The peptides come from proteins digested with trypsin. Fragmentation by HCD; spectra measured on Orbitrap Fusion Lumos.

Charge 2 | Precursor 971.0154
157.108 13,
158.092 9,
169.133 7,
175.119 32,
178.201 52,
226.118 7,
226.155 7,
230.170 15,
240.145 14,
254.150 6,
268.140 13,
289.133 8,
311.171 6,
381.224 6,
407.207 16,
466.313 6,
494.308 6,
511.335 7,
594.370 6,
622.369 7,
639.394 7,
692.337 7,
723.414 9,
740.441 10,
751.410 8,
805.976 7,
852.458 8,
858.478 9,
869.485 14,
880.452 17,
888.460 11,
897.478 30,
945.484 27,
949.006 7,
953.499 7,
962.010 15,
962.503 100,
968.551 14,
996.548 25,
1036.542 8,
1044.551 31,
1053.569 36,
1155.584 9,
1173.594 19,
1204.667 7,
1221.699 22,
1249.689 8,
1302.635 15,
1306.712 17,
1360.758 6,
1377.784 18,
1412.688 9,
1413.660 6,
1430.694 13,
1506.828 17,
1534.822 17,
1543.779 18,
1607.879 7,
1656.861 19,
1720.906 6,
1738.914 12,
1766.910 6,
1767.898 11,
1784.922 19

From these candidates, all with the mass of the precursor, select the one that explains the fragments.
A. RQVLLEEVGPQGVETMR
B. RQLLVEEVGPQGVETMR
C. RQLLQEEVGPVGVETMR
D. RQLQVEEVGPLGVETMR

Option C, RQLLQEEVGPVGVETMR.

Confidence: 99%
Assigned peaks: y1-18 = 157.108 | y1-17 = 158.092 | y1 = 175.119 | internal VGP = 254.150 | b2-17 = 268.140 | y2-17 = 289.133 | internal GPVG = 311.171 | b3-17 = 381.224 | y3 = 407.207 | b4-17 = 494.308 | b4 = 511.335 | b5-17 = 622.369 | b5 = 639.394 | y6 = 692.337 | b6-17 = 751.410 | a7 = 869.485 | b7-17 = 880.452 | y8 = 888.460 | b7 = 897.478 | y9 = 945.484 | parent-18^2+ = 962.010 | parent-17^2+ = 962.503 | a8 = 968.551 | b8 = 996.548 | b9-17 = 1036.542 | y10 = 1044.551 | b9 = 1053.569 | y11-18 = 1155.584 | y11 = 1173.594 | a11 = 1221.699 | b11 = 1249.689 | y12 = 1302.635 | b12 = 1306.712 | y13-18 = 1412.688 | y13-17 = 1413.660 | y13 = 1430.694 | a14 = 1506.828 | b14 = 1534.822 | y14 = 1543.779 | y15 = 1656.861 | a16 = 1738.914 | b16 = 1766.910 | y16-17 = 1767.898 | y16 = 1784.922